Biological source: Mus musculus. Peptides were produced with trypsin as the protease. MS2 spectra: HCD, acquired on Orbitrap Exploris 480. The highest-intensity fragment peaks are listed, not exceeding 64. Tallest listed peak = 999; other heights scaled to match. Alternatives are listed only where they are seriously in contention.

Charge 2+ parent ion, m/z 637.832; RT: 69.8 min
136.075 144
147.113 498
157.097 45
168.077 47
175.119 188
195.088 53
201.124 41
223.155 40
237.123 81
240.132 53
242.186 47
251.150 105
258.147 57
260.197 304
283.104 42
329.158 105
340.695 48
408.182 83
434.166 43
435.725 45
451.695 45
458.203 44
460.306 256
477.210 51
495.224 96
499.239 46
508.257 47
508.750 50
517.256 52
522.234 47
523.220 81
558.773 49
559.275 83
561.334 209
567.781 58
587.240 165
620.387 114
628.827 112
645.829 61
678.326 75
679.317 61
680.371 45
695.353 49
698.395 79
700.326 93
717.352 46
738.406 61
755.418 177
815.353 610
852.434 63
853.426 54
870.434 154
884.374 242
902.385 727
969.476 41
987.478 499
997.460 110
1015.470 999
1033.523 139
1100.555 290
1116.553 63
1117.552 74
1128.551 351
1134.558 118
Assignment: RGDEELDSLIK (99%)
Modified residues: none | Theoretical neutral mass: 1273.6514 Da | Bond coverage: 8 of 10 | Cleavage: one end was not made by the enzyme | Residues whose order the peaks leave open: R1-D3
Peaks accounted for:
* 147.113 = y1
* 201.124 = internal SL
* 242.186 = y2-18
* 260.197 = y2
* 329.158 = b3
* 408.182 = b7(2+)
* 451.695 = b8(2+)
* 458.203 = b4
* 460.306 = y4
* 499.239 = b9-18(2+)
* 587.240 = b5
* 628.827 = precursor-18(2+)
* 700.326 = b6
* 815.353 = b7
* 884.374 = b8-18
* 902.385 = b8
* 987.478 = a9
* 997.460 = b9-18
* 1015.470 = b9
* 1100.555 = y10-18
* 1128.551 = b10